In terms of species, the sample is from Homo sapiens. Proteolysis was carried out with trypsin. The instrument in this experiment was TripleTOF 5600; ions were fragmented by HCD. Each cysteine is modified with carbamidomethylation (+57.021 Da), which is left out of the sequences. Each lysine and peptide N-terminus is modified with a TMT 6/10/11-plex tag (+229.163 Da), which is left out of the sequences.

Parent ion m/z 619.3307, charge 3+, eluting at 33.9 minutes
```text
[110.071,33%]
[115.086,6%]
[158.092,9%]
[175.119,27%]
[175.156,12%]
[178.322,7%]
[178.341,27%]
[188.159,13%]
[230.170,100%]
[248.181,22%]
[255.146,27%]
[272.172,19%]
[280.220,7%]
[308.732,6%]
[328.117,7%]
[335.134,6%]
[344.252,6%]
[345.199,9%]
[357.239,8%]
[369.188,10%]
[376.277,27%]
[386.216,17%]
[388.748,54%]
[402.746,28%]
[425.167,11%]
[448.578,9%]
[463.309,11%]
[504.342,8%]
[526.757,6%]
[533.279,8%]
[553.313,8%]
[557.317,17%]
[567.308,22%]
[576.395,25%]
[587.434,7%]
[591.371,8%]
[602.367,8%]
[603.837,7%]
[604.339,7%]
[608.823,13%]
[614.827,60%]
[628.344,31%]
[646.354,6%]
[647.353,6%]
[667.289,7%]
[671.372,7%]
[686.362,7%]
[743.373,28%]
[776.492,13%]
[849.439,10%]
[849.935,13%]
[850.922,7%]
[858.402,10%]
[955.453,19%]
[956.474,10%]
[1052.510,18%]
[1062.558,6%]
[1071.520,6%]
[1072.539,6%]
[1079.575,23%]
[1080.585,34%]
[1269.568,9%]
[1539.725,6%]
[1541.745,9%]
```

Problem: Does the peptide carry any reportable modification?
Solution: None.

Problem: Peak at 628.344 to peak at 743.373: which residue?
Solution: The difference is 115.029, which corresponds to aspartate (D), residue mass 115.027.

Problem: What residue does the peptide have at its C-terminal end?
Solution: Arginine (R)

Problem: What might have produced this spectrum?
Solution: KGCPPDDIENPR
Confidence in the match: 99%

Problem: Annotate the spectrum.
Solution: 158.092: y1-NH3 | 175.119: y1 | 230.170: intact tag | 255.146: y2-NH3 | 272.172: y2 | 328.117: PDD internal | 369.188: y3-NH3 | 386.216: y3 | 402.746: b3(2+) | 425.167: PPDD internal | 526.757: y9(2+) | 557.317: b6(2+) | 587.434: b1 | 614.827: b7(2+) | 628.344: y5 | 671.372: b8(2+) | 743.373: y6 | 776.492: a3 | 858.402: y7 | 955.453: y8 | 1052.510: y9 | 1269.568: y11

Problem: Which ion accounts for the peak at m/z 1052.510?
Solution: m/z 1052.510 is labelled y9, which refers to the last 9 residues (PPDDIENPR), charge 1+.

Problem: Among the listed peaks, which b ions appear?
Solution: b1, b3, b6, b7 and b8.